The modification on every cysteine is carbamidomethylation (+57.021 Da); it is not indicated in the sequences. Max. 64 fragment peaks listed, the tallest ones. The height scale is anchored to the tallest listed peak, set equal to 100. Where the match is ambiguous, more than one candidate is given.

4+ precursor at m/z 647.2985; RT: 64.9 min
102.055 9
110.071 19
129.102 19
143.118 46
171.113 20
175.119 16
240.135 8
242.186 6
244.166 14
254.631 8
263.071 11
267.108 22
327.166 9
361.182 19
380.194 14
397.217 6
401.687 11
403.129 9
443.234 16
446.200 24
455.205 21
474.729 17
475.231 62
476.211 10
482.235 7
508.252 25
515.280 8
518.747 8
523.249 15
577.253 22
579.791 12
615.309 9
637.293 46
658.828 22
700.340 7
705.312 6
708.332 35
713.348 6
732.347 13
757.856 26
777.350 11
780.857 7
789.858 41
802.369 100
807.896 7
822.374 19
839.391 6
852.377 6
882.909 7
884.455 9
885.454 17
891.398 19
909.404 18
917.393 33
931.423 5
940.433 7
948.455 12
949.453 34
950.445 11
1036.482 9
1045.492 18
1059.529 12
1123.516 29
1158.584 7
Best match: HEIQEANSVDM(ox)SALKDPQTDADR
Probability: 99%
Formula: C104H168N32O43S
Theoretical neutral mass: 2585.1664 Da
Intensity explained: 66%
Bonds covered: 20 of 22
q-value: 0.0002
Measured neutral mass: 2585.165 Da
Peptide ends: one end was not made by the enzyme
Labelled peaks: y1 +R at 175.119; y3 +AD at 361.182; y4 +D at 476.211; y5 +T at 577.253; y6 +Q at 705.312; y7 +P at 802.369; y7++ at 401.687; y8 +D at 917.393; y9 +K at 1045.492; y9++ at 523.249; y10 +L at 1158.584; y10++ at 579.791; y11++ +A at 615.309; y12++ +S at 658.828; y13++ +M(ox) at 732.347; y14++ +D at 789.858; y15++ +V at 839.391; y16++ +S at 882.909; b2 +HE at 267.108; b3 +I at 380.194; b4 +Q at 508.252; b4++ at 254.631; b5 +E at 637.293; b6 +A at 708.332; b7 +N at 822.374; b8 +S at 909.404; b8++ at 455.205; b10 +VD at 1123.516; y13-CH4SO++ at 700.340; y14-CH4SO++ at 757.856; y14-H2O++ at 780.857; y17-NH3++ at 931.423; b8-H2O at 891.398; b8-H2O++ at 446.200; int. LK at 242.186; int. DM(ox) at 263.071; int. PQT at 327.166; imm(E) at 102.055; imm(H) at 110.071

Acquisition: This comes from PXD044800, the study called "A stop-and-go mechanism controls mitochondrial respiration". The sample under study is from Saccharomyces cerevisiae. Mitochondria solubilised in digitonin for blue-native PAGE slices, or in Laemmli buffer for SDS-PAGE sections; in-gel tryptic digestion; nano-LC C18 reversed phase; Orbitrap Exploris 480, positive mode, data-dependent HCD MS/MS, label-free. Sample conditions: material: mitochondria. Digestion enzyme: trypsin. Instrument = Orbitrap Exploris 480.